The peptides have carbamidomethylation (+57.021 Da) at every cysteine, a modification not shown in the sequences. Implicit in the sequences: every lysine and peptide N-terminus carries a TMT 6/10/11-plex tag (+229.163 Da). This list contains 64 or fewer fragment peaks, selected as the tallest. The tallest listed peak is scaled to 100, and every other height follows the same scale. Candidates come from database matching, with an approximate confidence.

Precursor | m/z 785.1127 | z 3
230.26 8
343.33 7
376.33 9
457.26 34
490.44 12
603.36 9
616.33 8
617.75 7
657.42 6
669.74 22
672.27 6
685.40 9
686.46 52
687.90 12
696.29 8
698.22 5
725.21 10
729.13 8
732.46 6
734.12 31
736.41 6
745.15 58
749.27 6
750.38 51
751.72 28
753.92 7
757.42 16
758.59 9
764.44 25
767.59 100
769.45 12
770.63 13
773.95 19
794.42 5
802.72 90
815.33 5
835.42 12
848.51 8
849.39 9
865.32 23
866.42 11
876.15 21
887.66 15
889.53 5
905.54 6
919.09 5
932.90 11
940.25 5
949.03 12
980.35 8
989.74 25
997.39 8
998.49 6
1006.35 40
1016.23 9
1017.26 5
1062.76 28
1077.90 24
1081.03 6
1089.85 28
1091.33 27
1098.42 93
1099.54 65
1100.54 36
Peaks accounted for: 376.33 y1+ +K; 490.44 y2+ +N; 603.36 y3+ +I; 750.38 y4+ +F; 865.32 y5+ +D; 980.35 y6+ +D; 669.74 y7++ +K; 734.12 y8++ +E; 849.39 y10++ +TE; 905.54 y11++ +L; 949.03 y12++ +S; 1006.35 y13++ +N; 343.33 b1+ +I; 457.26 b2+ +N; 657.42 b4+ +SL; 687.90 b8++; 745.15 b9++ +D; 802.72 b10++ +D; 876.15 b11++ +F; 932.90 b12++ +I; 989.74 b13++ +N; 732.46 y4-H2O+; 866.42 y5+ M+1
Candidates:
#1 INSLTEEKDDFINK [very high, 99%]
PTMs: only the fixed ones
Error: +0.7 ppm
Intensity explained: 41%
Bonds covered: 12 of 13
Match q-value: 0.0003
Taxon: Homo sapiens
Neutral mass: 2352.316 Da
Order not fixed by the main ion series: T5-E6

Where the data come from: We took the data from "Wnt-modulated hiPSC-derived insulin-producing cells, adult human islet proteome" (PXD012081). This sample is of Homo sapiens origin. Experimental condition: run type: fraction series; material: hiPSC-derived pancreatic endocrine cells and adult pancreatic islets (mixed in TMT pool); extract: basic pH reversed-phase peptide fraction. Peptides were produced with trypsin as the protease. Mass spectrometer Orbitrap Fusion, fragmentation CID. The fragment scans are low resolution (about ±0.5 m/z).